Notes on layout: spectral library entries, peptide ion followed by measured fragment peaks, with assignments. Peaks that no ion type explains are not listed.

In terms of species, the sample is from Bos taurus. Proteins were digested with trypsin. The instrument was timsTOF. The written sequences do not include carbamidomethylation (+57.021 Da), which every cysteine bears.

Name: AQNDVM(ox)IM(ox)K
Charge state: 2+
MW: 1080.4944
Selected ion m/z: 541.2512
                  m/e    relative abundance            Annotation
=================================================================
              294.152                  17.9                    y2
              384.681                  26.3                  y6++
              490.265                  20.7              y4-CH4SO
              497.230                  16.4              y8-NH3++
              505.726                  10.1                  y8++
              509.254                  17.7     precursor-CH4SO++
              653.328                  35.3                    y5
              658.243                  10.4                b6-NH3
              768.358                  37.3                    y6
              818.400                 100.0              y7-CH4SO
              882.402                  65.3                    y7
Confidence in the match: 99%

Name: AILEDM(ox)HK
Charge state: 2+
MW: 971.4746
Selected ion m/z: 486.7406
                  m/e    relative abundance            Annotation
=================================================================
              284.173                  19.5                    y2
              394.683                   5.2                  y6++
              431.204                  15.2                    y3
              482.230                  11.7              y4-CH4SO
              528.231                   3.8                y4-H2O
              546.231                  10.2                    y4
              611.274                  33.8              y5-CH4SO
              657.261                  13.7                y5-H2O
              675.270                  60.9                    y5
              724.359                  68.2              y6-CH4SO
              770.337                   5.4                y6-H2O
              788.354                 100.0                    y6
              837.438                   5.0              y7-CH4SO
Confidence in the match: 99%